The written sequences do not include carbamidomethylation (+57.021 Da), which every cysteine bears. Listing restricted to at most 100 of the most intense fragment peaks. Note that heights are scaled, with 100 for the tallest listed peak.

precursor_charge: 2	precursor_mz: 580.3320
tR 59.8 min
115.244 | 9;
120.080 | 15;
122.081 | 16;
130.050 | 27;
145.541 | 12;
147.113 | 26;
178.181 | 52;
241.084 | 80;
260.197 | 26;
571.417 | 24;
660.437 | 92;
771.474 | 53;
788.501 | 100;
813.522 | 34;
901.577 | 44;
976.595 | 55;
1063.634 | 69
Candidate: (+42.01)-SELQSSLLLK
Chance of being right: 99%
Not ruled out: none in contention
Modified residues: acetylation on the N-terminus; Elemental formula: C51H90N12O18; Mass error: -0.1 ppm; Share of listed intensity explained: 61%; Bonds covered: 6 of 9; From protein: E2 ubiquitin-conjugating enzyme (BcDNA:RE63412, Q8SYG3); Organism: Drosophila melanogaster; Observed mass: 1158.649 Da; Order taken from the database: S5-L8
Ions assigned:
m/z 147.113: y1
m/z 260.197: y2
m/z 660.437: y6
m/z 788.501: y7
m/z 901.577: y8
m/z 130.050: b1
m/z 771.474: y7-NH3
m/z 241.084: b2-H2O

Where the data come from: Biological source: Drosophila melanogaster. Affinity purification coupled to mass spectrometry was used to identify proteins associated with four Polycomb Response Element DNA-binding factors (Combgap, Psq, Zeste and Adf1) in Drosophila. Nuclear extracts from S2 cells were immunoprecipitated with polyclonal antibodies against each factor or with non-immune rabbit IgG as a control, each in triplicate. Recorded for this sample: strain: S2 cells; material: nuclear extract; extract: immunoprecipitation eluate. The digest was prepared with trypsin. Mass spectrometer used: Orbitrap Fusion Lumos.